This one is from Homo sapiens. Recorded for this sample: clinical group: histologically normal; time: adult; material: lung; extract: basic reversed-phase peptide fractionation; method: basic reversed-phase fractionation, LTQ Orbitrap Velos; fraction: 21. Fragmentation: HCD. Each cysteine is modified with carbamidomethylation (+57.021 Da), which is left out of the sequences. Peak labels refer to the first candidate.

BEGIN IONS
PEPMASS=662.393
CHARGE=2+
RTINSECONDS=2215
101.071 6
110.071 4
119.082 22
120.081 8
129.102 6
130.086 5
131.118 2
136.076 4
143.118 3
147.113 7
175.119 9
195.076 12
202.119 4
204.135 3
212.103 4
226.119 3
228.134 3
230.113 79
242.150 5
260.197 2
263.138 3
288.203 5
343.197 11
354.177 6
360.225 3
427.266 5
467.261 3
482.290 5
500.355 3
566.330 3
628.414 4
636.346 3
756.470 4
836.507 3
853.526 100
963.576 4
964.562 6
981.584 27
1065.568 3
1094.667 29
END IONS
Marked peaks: 853.526: y7; 230.113: b2; 1094.667: y9; 981.584: y8; 343.197: b3; 175.119: y1; 964.562: y8-NH3; 354.177: int QPQ; 101.071: imm(Q); 242.150: int QI; 427.266: y7²⁺; 288.203: y2; 202.119: a2; 212.103: b2-H2O; 628.414: y5; 756.470: y6; 467.261: int QIQP; 566.330: int PQQLV; 226.119: int QP; 500.355: y4
Ranking:
#1 TQIQPQQLVLR (very high)
Mods: none; Chemical formula: C58H102N18O17; Calculated mass: 1322.7670 Da; Organism: Homo sapiens; Stretches of unproven order: T1-Q2, L8-V9